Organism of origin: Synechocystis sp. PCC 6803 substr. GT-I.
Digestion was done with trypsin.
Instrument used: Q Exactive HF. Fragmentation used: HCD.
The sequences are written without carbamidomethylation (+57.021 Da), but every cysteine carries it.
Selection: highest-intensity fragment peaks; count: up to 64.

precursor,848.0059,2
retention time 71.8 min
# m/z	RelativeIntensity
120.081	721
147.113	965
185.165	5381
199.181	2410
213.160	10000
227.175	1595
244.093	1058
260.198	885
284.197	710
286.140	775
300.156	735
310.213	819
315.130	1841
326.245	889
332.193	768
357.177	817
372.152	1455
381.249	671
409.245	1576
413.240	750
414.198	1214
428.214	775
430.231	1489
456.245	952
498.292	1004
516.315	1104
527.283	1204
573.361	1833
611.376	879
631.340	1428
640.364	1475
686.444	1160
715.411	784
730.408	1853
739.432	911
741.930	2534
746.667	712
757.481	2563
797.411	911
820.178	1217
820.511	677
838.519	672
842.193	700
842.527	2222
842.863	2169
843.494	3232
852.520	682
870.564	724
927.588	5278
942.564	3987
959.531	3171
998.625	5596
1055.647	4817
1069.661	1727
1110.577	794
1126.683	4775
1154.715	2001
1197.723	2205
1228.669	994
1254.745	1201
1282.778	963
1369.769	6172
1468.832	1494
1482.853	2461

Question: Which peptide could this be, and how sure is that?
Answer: LLGEQVIVLVDALQGK (prob. 99%)

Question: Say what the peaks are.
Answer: 147.113 [y1] | 199.181 [a2] | 227.175 [b2] | 284.197 [b3] | 286.140 [int. VDA] | 300.156 [int. LGE] | 315.130 [int. GEQ] | 326.245 [int. IVL] | 332.193 [y3] | 357.177 [int. EQV] | 413.240 [b4] | 414.198 [int. GEQV] | 428.214 [int. LGEQ] | 516.315 [y5] | 631.340 [y6] | 640.364 [b6] | 730.408 [y7] | 843.494 [y8] | 852.520 [b8] | 942.564 [y9] | 1055.647 [y10] | 1154.715 [y11] | 1282.778 [y12] | 1468.832 [y14]

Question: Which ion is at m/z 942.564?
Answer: At m/z 942.564 the ion is y9, which denotes the last 9 residues (VLVDALQGK), charge 1+.

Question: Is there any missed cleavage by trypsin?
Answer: Count: 0.